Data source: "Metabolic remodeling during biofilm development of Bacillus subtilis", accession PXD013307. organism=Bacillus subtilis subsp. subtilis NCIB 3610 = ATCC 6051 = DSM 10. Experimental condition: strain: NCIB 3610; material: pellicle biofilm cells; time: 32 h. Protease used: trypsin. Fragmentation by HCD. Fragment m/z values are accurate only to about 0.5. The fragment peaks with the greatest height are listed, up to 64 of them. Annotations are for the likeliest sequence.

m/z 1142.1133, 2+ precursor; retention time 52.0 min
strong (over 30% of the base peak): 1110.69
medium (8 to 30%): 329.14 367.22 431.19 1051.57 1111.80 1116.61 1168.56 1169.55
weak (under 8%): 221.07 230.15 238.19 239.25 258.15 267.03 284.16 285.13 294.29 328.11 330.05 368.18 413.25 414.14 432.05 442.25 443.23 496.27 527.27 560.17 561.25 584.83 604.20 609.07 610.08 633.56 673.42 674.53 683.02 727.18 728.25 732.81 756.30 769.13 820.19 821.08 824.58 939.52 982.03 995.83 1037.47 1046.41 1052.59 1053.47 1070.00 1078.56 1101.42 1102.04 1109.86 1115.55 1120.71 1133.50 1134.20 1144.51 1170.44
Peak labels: 1168.56 b11 | 431.19 y3 | 1115.55 y9 | 939.52 b9 | 284.16 b3 | 560.17 y4 | 414.14 y3-NH3 | 824.58 b8 | 413.25 y3-H2O
Suggested sequence: GLLISAIRDNDPVVFLEHM(ox)K
Confidence: 99%
Theoretical neutral mass: 2282.2093 Da; Share of listed intensity explained: 15%; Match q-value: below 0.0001; Protein's organism: Bacillus subtilis; Neutral mass: 2282.212 Da; Residues whose order the peaks leave open: G1-L3, I4-R8, N10-D11, P12-L16, H18-K20